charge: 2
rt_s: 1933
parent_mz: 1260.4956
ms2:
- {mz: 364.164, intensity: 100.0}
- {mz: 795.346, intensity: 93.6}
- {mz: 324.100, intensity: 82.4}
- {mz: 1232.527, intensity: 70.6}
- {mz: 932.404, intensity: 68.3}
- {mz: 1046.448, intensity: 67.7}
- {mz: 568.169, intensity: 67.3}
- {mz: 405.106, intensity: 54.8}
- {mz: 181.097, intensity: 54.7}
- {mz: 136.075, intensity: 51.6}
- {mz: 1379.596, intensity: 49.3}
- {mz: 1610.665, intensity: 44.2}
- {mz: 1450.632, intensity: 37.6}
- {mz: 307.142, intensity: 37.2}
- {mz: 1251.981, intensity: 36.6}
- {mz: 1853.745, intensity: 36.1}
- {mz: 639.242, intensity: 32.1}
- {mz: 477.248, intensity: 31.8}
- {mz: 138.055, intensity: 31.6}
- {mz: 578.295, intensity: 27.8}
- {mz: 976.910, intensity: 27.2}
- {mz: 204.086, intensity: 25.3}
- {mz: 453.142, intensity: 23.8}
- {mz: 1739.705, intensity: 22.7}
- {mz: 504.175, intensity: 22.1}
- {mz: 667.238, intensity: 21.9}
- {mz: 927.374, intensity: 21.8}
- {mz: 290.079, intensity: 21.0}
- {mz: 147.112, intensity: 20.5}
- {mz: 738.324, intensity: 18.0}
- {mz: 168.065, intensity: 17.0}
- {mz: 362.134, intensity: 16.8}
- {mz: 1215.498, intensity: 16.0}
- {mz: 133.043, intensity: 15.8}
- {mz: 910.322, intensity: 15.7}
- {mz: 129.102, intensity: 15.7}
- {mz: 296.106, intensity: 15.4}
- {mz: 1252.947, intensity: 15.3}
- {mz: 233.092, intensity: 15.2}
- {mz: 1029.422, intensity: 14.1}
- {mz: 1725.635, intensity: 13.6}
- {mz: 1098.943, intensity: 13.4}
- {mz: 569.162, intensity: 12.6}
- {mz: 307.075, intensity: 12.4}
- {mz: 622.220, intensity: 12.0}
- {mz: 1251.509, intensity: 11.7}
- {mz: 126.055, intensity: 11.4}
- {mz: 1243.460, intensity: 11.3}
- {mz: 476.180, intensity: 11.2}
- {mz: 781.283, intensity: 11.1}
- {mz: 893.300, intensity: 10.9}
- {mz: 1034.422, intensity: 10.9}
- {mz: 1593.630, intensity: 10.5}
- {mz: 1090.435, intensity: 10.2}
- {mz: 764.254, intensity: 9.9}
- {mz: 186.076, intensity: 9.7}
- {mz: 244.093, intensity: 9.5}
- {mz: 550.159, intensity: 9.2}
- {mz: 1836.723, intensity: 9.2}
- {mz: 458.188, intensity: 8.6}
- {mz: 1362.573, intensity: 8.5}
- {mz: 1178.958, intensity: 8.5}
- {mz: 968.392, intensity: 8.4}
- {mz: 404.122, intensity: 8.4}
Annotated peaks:
  364.16 y3
  795.35 y7
  324.10 b2
  1232.53 y10
  932.40 y8
  1046.45 y9
  568.17 b4
  405.11 internal C[Carbamidomethyl]ED
  136.08 immonium Y
  1379.60 y11
  1610.67 y13
  1450.63 y12
  307.14 y2
  1251.98 precursor-NH3++
  1853.75 y15
  639.24 a5
  477.25 y4
  578.30 y5
  976.91 y16++
  453.14 b3
  1739.71 y14
  504.18 internal C[Carbamidomethyl]EDV
  667.24 b5
  927.37 y15++
  290.08 internal C[Carbamidomethyl]E
  147.11 y1
  738.32 y6
  1215.50 y10-NH3
  133.04 immonium C(cam)
  910.32 b7
  129.10 y1-H2O
  296.11 a2
  1029.42 y9-NH3
  1725.64 b13
  1098.94 y18++
  781.28 b6
  893.30 b7-NH3
  1034.42 y17++
  1593.63 y13-NH3
  1090.44 y18-NH3++
  764.25 b6-NH3
  244.09 internal NE
  550.16 b4-H2O
  1836.72 y15-NH3
  458.19 internal EDVN
  1362.57 y11-NH3
  1178.96 y19++
  968.39 y16-NH3++
  404.12 internal NEC[Carbamidomethyl]
Matches:
  YC[Carbamidomethyl]EDVNEC[Carbamidomethyl]AFWNHGC[Carbamidomethyl]TLGC[Carbamidomethyl]K (prob. 99%)
Monoisotopic mass: 2518.9763 Da; Protein match: Pro-epidermal growth factor (EGF, P01133); Protein positions: 353-372; Organism: Homo sapiens; Precursor neutral mass: 2518.977 Da

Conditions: The sample originates from Homo sapiens. Conditions of this sample: material: urine; clinical group: healthy; extract: protein fraction (ultrafiltration retentate, digested); fraction: fraction 6; method: LC-MS/MS, Q Exactive. Dissociation method: HCD.